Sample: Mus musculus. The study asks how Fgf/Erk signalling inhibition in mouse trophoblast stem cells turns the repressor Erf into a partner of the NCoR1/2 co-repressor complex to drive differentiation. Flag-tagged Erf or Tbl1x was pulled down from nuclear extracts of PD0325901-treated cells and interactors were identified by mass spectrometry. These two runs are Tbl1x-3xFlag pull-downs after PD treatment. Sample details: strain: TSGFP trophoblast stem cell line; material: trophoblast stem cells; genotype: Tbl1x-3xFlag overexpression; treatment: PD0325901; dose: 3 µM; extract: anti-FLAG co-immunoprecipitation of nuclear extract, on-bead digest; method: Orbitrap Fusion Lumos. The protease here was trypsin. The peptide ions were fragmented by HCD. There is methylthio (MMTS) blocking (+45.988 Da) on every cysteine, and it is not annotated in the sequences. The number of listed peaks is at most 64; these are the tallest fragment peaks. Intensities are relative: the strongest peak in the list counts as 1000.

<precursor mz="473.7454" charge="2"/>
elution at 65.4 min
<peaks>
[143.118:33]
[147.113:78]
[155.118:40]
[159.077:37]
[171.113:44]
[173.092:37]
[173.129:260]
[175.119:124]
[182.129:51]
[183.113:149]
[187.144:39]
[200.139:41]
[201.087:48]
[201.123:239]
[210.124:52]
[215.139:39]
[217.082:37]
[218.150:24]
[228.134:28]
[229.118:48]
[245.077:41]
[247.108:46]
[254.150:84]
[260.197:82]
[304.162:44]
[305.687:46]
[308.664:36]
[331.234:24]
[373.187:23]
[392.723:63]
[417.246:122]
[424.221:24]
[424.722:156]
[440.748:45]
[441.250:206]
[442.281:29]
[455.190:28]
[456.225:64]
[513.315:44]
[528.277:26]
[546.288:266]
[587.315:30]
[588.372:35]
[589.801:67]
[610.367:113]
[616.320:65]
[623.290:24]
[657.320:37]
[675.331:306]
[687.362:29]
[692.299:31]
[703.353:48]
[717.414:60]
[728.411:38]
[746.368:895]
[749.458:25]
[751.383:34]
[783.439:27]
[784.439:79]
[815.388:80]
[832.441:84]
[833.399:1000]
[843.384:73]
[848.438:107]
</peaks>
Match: LSAEELER
ID confidence: 99%
Mods: none; Chemical formula: C39H67N11O16; Monoisotopic mass: 945.4767 Da; Mass error: -0.5 ppm; Backbone bonds with an ion: 7 of 7; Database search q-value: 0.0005; Organism: Mus musculus; Precursor neutral mass: 945.476 Da
Fragment matches:
y7: 833.40
y6: 746.37
y5: 675.33
y4: 546.29
a2: 173.13
b2: 201.12
b2-H2O: 183.11
y1: 175.12
y3: 417.25
b3-H2O: 254.15
y7-H2O: 815.39
int AE: 201.09
y2: 304.16
int SA: 159.08
y5-H2O: 657.32
int AE-CO: 173.09
y4-H2O: 528.28